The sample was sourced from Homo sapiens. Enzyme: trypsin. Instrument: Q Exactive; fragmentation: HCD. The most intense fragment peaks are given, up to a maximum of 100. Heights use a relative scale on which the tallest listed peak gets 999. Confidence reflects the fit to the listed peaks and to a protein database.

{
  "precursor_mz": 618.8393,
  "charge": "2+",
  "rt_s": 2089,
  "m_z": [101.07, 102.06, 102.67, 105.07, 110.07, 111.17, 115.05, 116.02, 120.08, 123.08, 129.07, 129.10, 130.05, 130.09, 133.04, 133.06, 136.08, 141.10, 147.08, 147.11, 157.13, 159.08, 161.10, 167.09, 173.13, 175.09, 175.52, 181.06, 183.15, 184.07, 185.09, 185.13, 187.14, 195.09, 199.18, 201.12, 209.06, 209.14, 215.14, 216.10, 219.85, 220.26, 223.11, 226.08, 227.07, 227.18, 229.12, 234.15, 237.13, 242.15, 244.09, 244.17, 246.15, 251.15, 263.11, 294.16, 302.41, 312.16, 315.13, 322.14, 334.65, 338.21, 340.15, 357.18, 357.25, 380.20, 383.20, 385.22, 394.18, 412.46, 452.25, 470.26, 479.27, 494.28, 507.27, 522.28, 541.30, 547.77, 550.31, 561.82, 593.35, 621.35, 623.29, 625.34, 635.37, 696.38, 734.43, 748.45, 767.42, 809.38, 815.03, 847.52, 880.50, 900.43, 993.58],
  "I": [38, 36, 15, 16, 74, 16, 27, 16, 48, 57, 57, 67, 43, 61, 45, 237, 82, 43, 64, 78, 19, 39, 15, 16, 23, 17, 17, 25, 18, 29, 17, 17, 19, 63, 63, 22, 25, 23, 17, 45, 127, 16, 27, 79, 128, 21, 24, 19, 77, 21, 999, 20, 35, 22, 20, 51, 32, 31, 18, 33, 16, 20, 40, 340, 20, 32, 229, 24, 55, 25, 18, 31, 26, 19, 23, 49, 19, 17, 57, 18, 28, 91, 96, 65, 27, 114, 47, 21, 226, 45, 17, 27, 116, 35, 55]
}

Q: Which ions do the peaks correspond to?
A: 147.08 y1, 246.15 y2, 383.20 y3, 625.34 y4, 696.38 y5, 767.42 y6, 880.50 y7, 993.58 y8, 244.09 b2, 357.18 b3, 470.26 b4, 541.30 b5, 129.07 y1-H2O, 130.05 y1-NH3, 229.12 y2-NH3, 226.08 b2-H2O, 227.07 b2-NH3, 340.15 b3-NH3, 216.10 a2, 157.13 internal LA-CO, 185.13 internal LA, 199.18 internal LL-CO, 209.14 internal HV-CO, 227.18 internal LL, 237.13 internal HV, 242.15 internal QL, 380.20 internal K[GG]H, 385.22 internal AAK[GG], 479.27 internal K[GG]HV, 522.28 internal AAK[GG]H, 550.31 internal AK[GG]HV, 101.07 imm Q, 110.07 imm H

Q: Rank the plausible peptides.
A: DQLLAAK[GG]HVQ - 0.99

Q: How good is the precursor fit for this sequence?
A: The mass error is +1.5 ppm, as the calculated m/z is 618.8384.

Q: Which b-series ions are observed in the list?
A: b2, b3, b4 and b5.